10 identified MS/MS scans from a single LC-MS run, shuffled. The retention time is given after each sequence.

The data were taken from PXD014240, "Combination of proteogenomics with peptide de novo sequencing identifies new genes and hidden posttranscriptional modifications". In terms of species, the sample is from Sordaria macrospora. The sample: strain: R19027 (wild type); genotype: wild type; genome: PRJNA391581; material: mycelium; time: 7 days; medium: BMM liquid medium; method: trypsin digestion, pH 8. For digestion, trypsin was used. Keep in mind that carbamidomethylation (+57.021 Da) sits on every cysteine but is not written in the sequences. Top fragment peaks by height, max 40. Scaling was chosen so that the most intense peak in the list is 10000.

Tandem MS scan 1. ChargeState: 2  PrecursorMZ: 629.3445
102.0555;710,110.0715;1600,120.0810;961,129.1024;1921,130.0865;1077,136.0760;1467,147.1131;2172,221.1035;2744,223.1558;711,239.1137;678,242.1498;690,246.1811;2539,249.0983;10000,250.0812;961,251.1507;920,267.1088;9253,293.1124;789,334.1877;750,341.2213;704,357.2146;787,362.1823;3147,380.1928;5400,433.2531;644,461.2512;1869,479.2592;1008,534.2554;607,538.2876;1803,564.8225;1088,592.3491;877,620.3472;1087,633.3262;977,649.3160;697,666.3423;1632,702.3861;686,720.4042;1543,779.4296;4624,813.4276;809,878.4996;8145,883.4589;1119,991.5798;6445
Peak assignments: 147.1131 y1, 246.1811 y2, 538.2876 y4, 666.3423 y5, 779.4296 y6, 878.4996 y7, 991.5798 y8, 564.8225 y9(2+), 267.1088 b2, 380.1928 b3, 479.2592 b4, 592.3491 b5, 720.4042 b6, 883.4589 b7, 129.1024 y1-H2O, 130.0865 y1-NH3, 357.2146 y3-H2O, 649.3160 y5-NH3, 249.0983 b2-H2O, 362.1823 b3-H2O, 461.2512 b4-H2O, 702.3861 b6-H2O, 102.0555 a1, 239.1137 a2, 620.3472 precursor-H2O(2+), 223.1558 internal HI-CO, 242.1498 internal LQ, 251.1507 internal HI, 293.1124 internal YE, 341.2213 internal VLQ, 534.2554 internal LQYE, 110.0715 H immonium, 136.0760 Y immonium
Best candidate: EHIVLQYEVK
Chance of being right: 0.99
Alternative assignments: nothing close
RT (min): 32.6

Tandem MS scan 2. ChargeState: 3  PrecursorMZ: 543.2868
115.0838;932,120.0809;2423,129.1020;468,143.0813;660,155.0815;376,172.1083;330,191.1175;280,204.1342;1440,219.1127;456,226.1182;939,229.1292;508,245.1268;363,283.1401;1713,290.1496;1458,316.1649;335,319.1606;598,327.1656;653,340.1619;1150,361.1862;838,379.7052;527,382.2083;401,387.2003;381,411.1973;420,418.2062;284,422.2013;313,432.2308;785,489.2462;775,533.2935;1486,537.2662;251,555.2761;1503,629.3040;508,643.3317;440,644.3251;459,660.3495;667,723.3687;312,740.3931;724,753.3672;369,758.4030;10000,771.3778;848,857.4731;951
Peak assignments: 204.1342 y2, 319.1606 y3, 533.2935 y5, 758.4030 y7, 379.7052 y7(2+), 857.4731 y8, 143.0813 b2, 290.1496 b3, 361.1862 b4, 489.2462 b6, 771.3778 b9, 129.1020 y1-H2O, 644.3251 y6-NH3, 740.3931 y7-H2O, 753.3672 b9-H2O, 155.0815 internal GP, 191.1175 internal AF-CO, 219.1127 internal AF, 226.1182 internal PQ, 283.1401 internal PGQ, 327.1656 internal PQT, 340.1619 internal GPGQ, 382.2083 internal PGQV, 555.2761 internal PQTLD, 120.0809 F immonium
Best candidate: AAFAAGPGQVPQTLDGK
Chance of being right: 0.99
Alternative assignments: nothing close
RT (min): 46.6

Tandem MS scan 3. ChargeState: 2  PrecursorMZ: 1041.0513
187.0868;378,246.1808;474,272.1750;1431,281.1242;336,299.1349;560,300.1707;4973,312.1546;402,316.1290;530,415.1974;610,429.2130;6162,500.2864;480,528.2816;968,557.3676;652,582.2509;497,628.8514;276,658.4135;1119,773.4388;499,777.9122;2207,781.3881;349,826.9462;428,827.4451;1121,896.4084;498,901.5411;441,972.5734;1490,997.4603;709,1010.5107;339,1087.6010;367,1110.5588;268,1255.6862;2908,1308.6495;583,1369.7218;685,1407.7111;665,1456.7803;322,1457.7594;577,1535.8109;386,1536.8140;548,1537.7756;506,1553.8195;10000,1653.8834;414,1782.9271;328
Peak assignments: 246.1808 y2, 557.3676 y5, 658.4135 y6, 773.4388 y7, 901.5411 y8, 972.5734 y9, 1087.6010 y10, 1255.6862 y12, 1369.7218 y13, 1456.7803 y14, 1553.8195 y15, 826.9462 y16(2+), 300.1707 b2, 429.2130 b3, 528.2816 b4, 1308.6495 b12, 1535.8109 y15-H2O, 272.1750 a2, 500.2864 a4, 281.1242 internal PSN-H2O, 299.1349 internal PSN, 316.1290 internal WE, 415.1974 internal WEV, 582.2509 internal PSNPAD, 1536.8140 y15-H2O M+1
Best candidate: LWEVPSNPADAKDTPTIVK
Chance of being right: 0.99
Alternative assignments: nothing close
RT (min): 54.4

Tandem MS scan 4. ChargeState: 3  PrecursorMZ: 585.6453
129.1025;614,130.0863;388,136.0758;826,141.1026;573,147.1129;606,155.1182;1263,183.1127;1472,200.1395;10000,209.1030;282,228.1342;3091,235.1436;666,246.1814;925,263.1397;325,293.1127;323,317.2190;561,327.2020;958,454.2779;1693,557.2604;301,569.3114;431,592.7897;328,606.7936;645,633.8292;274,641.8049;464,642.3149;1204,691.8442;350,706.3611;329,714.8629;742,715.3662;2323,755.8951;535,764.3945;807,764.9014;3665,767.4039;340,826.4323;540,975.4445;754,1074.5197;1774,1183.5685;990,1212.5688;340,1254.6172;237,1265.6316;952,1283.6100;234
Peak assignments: 147.1129 y1, 246.1814 y2, 317.2190 y3, 454.2779 y4, 767.4039 y7, 714.8629 y13(2+), 764.3945 y14(2+), 228.1342 b2, 327.2020 b3, 129.1025 y1-H2O, 130.0863 y1-NH3, 200.1395 a2, 209.1030 internal HA, 235.1436 internal VY-CO, 263.1397 internal VY, 293.1127 internal YE, 136.0758 Y immonium
Best candidate: NIVYEAAARPTDHAVK
Chance of being right: 0.99
Alternative assignments: nothing close
RT (min): 21.1

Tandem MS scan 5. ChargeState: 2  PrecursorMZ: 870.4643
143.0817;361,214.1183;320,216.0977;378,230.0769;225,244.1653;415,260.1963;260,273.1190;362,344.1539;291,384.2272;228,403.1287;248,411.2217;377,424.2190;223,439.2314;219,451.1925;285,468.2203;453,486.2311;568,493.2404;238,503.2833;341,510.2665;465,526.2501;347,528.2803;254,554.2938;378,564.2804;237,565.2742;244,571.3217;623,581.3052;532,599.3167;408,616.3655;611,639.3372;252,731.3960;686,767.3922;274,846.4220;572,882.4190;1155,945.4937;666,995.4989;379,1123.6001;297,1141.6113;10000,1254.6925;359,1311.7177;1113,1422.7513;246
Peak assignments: 260.1963 y2, 503.2833 y4, 616.3655 y5, 731.3960 y6, 846.4220 y7, 945.4937 y8, 1141.6113 y10, 1254.6925 y11, 1311.7177 y12, 143.0817 b2, 214.1183 b3, 486.2311 b6, 599.3167 b7, 1123.6001 y10-H2O, 1422.7513 y13-NH3, 468.2203 b6-H2O, 581.3052 b7-H2O, 571.3217 a7, 216.0977 internal SQ, 273.1190 internal SQG, 411.2217 internal PVVD, 526.2501 internal PVVDD, 639.3372 internal PVVDDL
Best candidate: AAASQGIPVVDDLQDLK
Chance of being right: 0.99
Alternative assignments: nothing close
RT (min): 68.1

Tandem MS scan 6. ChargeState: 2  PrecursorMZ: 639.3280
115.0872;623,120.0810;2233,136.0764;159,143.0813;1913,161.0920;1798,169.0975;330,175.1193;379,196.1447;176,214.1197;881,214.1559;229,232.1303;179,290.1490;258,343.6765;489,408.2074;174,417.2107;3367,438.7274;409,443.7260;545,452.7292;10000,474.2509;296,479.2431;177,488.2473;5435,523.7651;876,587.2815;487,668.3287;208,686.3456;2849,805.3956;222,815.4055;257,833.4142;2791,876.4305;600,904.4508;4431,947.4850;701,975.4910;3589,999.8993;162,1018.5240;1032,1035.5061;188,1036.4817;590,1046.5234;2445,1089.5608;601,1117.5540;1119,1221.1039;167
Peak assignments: 161.0920 y2, 232.1303 y3, 587.2815 b5, 686.3456 b6, 343.6765 b6(2+), 833.4142 b7, 417.2107 b7(2+), 904.4508 b8, 452.7292 b8(2+), 975.4910 b9, 488.2473 b9(2+), 1046.5234 b10, 523.7651 b10(2+), 1117.5540 b11, 143.0813 y2-H2O, 214.1197 y3-H2O, 668.3287 b6-H2O, 815.4055 b7-H2O, 408.2074 b7-H2O(2+), 443.7260 b8-H2O(2+), 479.2431 b9-H2O(2+), 1018.5240 a10, 1089.5608 a11, 290.1490 internal FAA, 120.0810 F immonium
Best candidate: RTAEEVFAAAAAA
Chance of being right: 0.99
Alternative assignments: nothing close
RT (min): 45.0

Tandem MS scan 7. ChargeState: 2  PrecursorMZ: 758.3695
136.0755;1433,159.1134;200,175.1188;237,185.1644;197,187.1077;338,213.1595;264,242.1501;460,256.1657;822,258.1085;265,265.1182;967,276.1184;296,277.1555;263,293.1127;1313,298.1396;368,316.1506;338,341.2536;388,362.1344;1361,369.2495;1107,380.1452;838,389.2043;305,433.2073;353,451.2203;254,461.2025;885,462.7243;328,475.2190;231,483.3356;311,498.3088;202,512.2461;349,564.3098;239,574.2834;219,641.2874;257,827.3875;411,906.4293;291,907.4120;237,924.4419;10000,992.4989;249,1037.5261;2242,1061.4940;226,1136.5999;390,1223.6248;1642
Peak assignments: 175.1188 y1, 512.2461 y4, 641.2874 y5, 827.3875 y7, 924.4419 y8, 462.7243 y8(2+), 1037.5261 y9, 1136.5999 y10, 1223.6248 y11, 293.1127 b2, 380.1452 b3, 906.4293 y8-H2O, 907.4120 y8-NH3, 362.1344 b3-H2O, 461.2025 b4-H2O, 574.2834 b5-H2O, 265.1182 a2, 159.1134 internal SV-CO, 185.1644 internal VL-CO, 187.1077 internal SV, 213.1595 internal VL, 298.1396 internal ESV-H2O, 316.1506 internal ESV, 136.0755 Y immonium
Best candidate: YESVLPSVESYSR
Chance of being right: 0.99
Alternative assignments: nothing close
RT (min): 50.7

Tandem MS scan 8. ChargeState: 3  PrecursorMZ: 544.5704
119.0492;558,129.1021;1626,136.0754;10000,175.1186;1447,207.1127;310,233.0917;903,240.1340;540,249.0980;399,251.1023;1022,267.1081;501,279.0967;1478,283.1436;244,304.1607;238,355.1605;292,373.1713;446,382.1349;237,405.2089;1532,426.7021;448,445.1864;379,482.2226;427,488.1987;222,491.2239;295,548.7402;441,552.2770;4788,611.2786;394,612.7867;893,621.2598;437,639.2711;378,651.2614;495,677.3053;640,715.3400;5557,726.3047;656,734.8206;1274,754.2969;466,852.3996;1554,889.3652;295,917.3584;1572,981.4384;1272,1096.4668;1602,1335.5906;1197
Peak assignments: 175.1186 y1, 304.1607 y2, 405.2089 y3, 552.2770 y4, 715.3400 y5, 852.3996 y6, 426.7021 y6(2+), 981.4384 y7, 491.2239 y7(2+), 1096.4668 y8, 548.7402 y8(2+), 612.7867 y9(2+), 677.3053 y10(2+), 734.8206 y11(2+), 279.0967 b2, 651.2614 b5, 917.3584 b7, 482.2226 y7-H2O(2+), 1335.5906 y10-H2O, 726.3047 y11-NH3(2+), 251.1023 a2, 889.3652 a7, 249.0980 internal EH-H2O, 267.1081 internal EH, 355.1605 internal DEK-H2O, 373.1713 internal DEK, 382.1349 internal DEH, 488.1987 internal DEKD, 136.0754 Y immonium
Best candidate: YDEKDEHYFTER
Chance of being right: 0.99
Alternative assignments: nothing close
RT (min): 17.9

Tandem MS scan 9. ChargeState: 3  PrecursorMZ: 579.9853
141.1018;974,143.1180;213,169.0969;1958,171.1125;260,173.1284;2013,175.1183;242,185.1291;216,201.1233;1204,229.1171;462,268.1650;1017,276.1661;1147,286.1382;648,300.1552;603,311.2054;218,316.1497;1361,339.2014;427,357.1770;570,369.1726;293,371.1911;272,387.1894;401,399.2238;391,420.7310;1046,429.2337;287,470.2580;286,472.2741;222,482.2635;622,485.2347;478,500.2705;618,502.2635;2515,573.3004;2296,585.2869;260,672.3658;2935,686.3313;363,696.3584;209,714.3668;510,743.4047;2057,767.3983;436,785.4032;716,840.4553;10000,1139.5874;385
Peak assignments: 175.1183 y1, 276.1661 y2, 502.2635 y4, 573.3004 y5, 672.3658 y6, 743.4047 y7, 840.4553 y8, 420.7310 y8(2+), 201.1233 b2, 316.1497 b3, 429.2337 b4, 500.2705 b5, 714.3668 b7, 785.4032 b8, 485.2347 y4-NH3, 482.2635 b5-H2O, 696.3584 b7-H2O, 767.3983 b8-H2O, 173.1284 a2, 472.2741 a5, 141.1018 internal PA-CO, 143.1180 internal AV-CO, 169.0969 internal PA, 171.1125 internal AV, 185.1291 internal IA, 229.1171 internal LD, 268.1650 internal PAV, 286.1382 internal AVD, 300.1552 internal DIA, 339.2014 internal PAVA, 357.1770 internal AVDA, 399.2238 internal DIAV
Best candidate: SLDIAVDAIPAVAPETR
Chance of being right: 0.99
Alternative assignments: nothing close
RT (min): 74.5

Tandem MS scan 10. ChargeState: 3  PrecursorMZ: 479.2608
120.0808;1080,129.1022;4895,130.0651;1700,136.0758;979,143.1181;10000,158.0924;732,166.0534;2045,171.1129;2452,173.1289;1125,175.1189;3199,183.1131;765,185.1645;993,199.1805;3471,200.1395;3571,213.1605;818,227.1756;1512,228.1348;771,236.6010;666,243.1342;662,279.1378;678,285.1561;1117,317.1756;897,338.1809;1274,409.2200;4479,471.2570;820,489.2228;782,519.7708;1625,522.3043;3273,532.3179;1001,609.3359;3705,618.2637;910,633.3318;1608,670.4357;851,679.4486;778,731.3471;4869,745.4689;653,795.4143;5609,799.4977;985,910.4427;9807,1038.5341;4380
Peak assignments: 175.1189 y1, 338.1809 y2, 409.2200 y3, 522.3043 y4, 609.3359 y5, 795.4143 y6, 910.4427 y7, 1038.5341 y8, 519.7708 y8(2+), 633.3318 y10(2+), 171.1129 b2, 285.1561 b3, 158.0924 y1-NH3, 143.1181 a2, 200.1395 internal NL-CO, 228.1348 internal NL, 471.2570 internal NLKD, 136.0758 Y immonium
Best candidate: AVNLKDWSLAYR
Chance of being right: 0.99
Alternative assignments: nothing close
RT (min): 50.8